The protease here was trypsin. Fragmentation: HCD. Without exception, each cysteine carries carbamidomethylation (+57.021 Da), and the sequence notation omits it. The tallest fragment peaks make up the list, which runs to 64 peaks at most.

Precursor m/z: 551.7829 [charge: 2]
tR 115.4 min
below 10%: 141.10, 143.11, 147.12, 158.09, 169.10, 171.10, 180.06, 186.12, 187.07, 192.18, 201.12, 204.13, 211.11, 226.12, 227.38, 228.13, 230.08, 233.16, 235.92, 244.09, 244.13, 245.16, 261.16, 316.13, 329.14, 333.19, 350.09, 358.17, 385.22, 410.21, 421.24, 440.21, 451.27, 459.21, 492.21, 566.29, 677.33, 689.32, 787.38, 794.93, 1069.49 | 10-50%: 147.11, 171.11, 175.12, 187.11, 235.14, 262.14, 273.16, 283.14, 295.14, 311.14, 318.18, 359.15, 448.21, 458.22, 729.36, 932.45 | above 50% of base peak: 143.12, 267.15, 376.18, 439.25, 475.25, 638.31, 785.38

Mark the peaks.
638.31 (y5) | 785.38 (y6) | 143.12 (a2) | 376.18 (y3) | 475.25 (y4) | 267.15 (internal FF-CO) | 932.45 (y7) | 262.14 (y2) | 171.11 (b2) | 295.14 (internal FF) | 359.15 (y3-NH3) | 147.11 (y1) | 283.14 (internal FY-CO) | 318.18 (b3) | 311.14 (internal FY) | 458.22 (y7-NH3++) | 492.21 (internal YVND) | 410.21 (internal FYV) | 244.13 (y2-H2O) | 358.17 (y3-H2O) | 329.14 (internal VND) | 230.08 (internal ND)

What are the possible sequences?
GLFFYVNDK
Assignment confidence: secure
Other possibilities: nothing close